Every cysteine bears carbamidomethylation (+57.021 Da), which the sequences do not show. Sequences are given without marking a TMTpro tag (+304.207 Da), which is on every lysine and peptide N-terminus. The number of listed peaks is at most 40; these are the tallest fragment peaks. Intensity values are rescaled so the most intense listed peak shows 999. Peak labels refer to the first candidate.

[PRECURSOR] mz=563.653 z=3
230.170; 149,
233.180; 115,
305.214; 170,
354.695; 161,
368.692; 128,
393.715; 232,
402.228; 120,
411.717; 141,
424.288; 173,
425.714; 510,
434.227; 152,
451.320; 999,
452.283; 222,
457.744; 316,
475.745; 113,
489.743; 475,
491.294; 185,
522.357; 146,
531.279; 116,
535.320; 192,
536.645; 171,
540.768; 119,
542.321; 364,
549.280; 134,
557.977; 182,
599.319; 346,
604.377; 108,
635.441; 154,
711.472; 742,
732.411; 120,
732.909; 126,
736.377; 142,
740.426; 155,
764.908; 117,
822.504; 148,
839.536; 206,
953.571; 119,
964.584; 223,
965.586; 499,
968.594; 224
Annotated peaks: 451.32 = y1, 711.47 = y3, 839.54 = y4, 953.57 = y5, 452.28 = b1, 599.32 = b2, 736.38 = b3, 368.69 = b3^2, 425.71 = b4^2, 489.74 = b5^2, 822.50 = y4-17, 535.32 = b2-64, 424.29 = a1, 542.32 = prec-64^3, 557.98 = prec-17^3, 305.21 = cleaved tag
First choice: FM[+15.9949]HNQFLK (confidence 0.99)
Modified residues: oxidation on M2
Elemental formula: C66[13C]14H123N15[15N]4O18S
Theoretical neutral mass: 1687.9365 Da
Share of listed intensity explained: 56%
Cleavages seen: 6 of 7
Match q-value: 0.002
Taxon: Mus musculus
Measured neutral mass: 1687.937 Da
Order not shown by the fragments: F6-L7

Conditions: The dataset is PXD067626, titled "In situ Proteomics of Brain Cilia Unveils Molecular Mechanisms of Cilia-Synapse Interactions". Species of origin: Mus musculus. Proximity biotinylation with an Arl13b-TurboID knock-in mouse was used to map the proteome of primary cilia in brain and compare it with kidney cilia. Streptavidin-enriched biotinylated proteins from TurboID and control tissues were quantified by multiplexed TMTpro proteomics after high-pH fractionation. Experimental condition: extract: streptavidin-enriched biotinylated proteins; fraction: fraction 10. The peptides come from proteins digested with trypsin. Peptides were fragmented with HCD.